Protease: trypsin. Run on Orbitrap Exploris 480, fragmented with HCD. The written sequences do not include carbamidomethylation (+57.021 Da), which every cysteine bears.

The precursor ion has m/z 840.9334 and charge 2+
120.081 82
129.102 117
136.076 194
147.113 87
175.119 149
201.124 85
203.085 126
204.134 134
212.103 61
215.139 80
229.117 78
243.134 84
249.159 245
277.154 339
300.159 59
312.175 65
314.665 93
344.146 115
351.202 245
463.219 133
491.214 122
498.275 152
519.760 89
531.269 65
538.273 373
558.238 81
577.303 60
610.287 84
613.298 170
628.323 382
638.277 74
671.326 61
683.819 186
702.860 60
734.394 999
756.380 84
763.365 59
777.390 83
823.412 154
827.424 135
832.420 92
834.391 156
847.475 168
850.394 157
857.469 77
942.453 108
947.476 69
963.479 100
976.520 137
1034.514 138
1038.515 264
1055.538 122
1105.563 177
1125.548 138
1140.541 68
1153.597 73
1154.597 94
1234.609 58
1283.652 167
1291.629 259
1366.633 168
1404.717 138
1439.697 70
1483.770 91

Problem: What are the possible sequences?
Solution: YLLGEEEIPVPEHR
Assignment confidence: high, 99%
Alternative assignments: none in contention

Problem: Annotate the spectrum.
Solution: 136.076 -> Imm-Y, 175.119 -> y1, 215.139 -> int. EI-CO, 243.134 -> int. EI, 249.159 -> a2, 277.154 -> b2, 312.175 -> y2, 538.273 -> y4, 702.860 -> y12^2, 734.394 -> y6, 832.420 -> prec-NH3^2, 834.391 -> b7, 847.475 -> y7, 947.476 -> b8, 976.520 -> y8, 1105.563 -> y9, 1234.609 -> y10, 1291.629 -> y11, 1404.717 -> y12

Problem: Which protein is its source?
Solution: UvrABC system protein A (BT_1739, Q8A6Y6, Bacteroides thetaiotaomicron), residues 573 to 586 (other genes whose proteins hold it: 5).

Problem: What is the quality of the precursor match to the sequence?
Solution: Calc. m/z 840.9332, error +0.2 ppm.

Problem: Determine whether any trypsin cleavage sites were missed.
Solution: Missed cleavages: none.

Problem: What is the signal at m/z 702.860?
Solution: m/z 702.860 is identified as y12^2, representing the last 12 residues (LGEEEIPVPEHR), charge 2+.